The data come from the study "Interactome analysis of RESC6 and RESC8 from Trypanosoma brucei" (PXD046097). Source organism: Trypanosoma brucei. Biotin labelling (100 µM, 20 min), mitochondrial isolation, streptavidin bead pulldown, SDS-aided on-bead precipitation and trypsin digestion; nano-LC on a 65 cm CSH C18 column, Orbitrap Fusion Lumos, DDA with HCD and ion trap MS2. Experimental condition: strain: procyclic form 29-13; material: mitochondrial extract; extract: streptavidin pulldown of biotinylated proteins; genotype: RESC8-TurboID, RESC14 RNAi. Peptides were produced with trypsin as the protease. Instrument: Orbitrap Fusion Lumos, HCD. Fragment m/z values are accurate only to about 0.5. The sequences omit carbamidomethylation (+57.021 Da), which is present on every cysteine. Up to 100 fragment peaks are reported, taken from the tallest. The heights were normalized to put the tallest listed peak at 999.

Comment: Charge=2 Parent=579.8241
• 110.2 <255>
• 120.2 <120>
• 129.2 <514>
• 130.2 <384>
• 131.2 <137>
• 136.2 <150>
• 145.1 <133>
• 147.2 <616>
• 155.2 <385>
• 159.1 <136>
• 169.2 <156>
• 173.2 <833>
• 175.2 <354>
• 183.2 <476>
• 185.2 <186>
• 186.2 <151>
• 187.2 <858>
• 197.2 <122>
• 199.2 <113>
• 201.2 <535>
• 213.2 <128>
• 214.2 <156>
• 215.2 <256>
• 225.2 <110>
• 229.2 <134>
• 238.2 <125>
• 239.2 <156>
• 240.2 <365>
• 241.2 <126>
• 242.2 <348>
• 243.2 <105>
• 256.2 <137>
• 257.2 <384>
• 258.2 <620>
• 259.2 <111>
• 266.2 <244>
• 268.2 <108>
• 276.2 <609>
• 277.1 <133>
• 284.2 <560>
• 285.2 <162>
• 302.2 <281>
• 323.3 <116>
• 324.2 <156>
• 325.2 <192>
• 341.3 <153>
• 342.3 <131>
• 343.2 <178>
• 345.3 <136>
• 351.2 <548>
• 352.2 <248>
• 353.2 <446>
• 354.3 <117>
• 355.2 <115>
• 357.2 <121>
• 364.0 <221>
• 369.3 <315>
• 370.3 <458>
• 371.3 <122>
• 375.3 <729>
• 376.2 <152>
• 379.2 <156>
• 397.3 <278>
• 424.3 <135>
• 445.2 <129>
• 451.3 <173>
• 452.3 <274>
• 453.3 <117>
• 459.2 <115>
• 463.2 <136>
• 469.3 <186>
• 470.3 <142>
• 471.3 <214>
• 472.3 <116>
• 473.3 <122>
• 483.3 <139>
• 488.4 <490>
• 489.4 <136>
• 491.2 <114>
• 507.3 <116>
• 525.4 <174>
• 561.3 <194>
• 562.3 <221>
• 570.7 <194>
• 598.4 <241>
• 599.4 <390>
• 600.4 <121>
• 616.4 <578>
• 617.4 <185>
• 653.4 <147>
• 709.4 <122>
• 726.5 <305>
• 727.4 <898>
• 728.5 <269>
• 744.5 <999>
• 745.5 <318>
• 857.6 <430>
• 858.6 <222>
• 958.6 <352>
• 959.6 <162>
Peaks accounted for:
m/z 129.2: y1-H2O
m/z 147.2: y1
m/z 173.2: a2
m/z 183.2: b2-H2O
m/z 201.2: b2
m/z 276.2: y2
m/z 284.2: b3-H2O
m/z 302.2: b3
m/z 375.3: y3
m/z 376.2: y3 isotope
m/z 397.3: b4-H2O
m/z 488.4: y4
m/z 489.4: y4 isotope
m/z 598.4: y5-H2O
m/z 616.4: y5
m/z 617.4: y5 isotope
m/z 653.4: b6-H2O
m/z 744.5: y6
m/z 745.5: y6 isotope
m/z 857.6: y7
m/z 858.6: y7 isotope
m/z 958.6: y8
m/z 959.6: y8 isotope
Peptide call: EATLQQIVEK - secure, 99%
Calculated mass: 1157.6292 Da | Intensity explained: 37% | Bonds covered: 8 of 9 | Protein: 2-oxoglutarate dehydrogenase subunit, putative (Tb11.47.0004, Q387A7) | Location: 174-183 | Organism: Trypanosoma brucei